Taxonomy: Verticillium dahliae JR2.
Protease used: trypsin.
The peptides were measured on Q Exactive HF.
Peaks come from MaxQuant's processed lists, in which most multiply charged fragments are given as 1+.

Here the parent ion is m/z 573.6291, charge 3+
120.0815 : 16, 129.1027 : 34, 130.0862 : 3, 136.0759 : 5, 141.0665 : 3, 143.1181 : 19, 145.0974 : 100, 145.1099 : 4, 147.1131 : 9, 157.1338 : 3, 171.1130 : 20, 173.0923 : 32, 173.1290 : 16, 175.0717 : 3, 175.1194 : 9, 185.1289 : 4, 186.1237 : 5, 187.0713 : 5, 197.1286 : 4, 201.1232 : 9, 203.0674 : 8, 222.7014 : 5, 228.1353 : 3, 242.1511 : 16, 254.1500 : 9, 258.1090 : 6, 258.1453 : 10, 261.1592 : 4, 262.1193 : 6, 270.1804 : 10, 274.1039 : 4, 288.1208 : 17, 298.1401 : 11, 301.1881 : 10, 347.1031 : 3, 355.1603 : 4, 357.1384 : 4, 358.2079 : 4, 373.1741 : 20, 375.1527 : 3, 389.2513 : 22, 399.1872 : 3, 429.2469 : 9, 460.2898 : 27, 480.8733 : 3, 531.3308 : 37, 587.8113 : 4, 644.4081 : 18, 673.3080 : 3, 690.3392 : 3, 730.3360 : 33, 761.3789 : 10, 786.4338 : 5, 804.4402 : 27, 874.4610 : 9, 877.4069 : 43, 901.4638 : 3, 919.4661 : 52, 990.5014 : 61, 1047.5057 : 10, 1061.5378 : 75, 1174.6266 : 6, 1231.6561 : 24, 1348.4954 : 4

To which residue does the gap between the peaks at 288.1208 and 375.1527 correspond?
Gap: 87.0319 | Match: serine (S) | Residue mass: 87.0320

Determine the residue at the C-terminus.
That is lysine (K).

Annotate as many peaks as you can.
129.1027: y1-H2O; 130.0862: y1-NH3; 143.1181: LG-CO internal; 145.0974: a2; 147.1131: y1; 157.1338: LA-CO internal; 171.1130: LG internal; 173.0923: b2; 173.1290: SL-CO internal; 175.0717: DS-CO internal; 185.1289: LA internal; 186.1237: GK internal; 187.0713: AD internal; 201.1232: SL internal; 203.0674: DS internal; 242.1511: GLA internal; 258.1090: AAD internal; 258.1453: SLG internal; 274.1039: ADS internal; 288.1208: b3; 347.1031: ADC[Carbamidomethyl] internal; 357.1384: b4-H2O; 373.1741: DSLG internal; 375.1527: b4; 389.2513: y4; 460.2898: y5; 531.3308: y6; 587.8113: y12++; 644.4081: y7; 804.4402: y8; 901.4638: y9-H2O; 919.4661: y9; 990.5014: y10; 1061.5378: y11; 1174.6266: y12; 1231.6561: y13

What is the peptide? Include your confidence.
TADSLGLAADC[Carbamidomethyl]LAAGGKK
Assignment confidence: 0.99

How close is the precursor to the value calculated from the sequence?
Since the calculated m/z is 573.6296, the error works out to -0.8 ppm.

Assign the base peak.
m/z 145.0974 represents a2, namely the first 2 residues (TA), charge 1+, minus CO.

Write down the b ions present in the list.
b2, b3 and b4.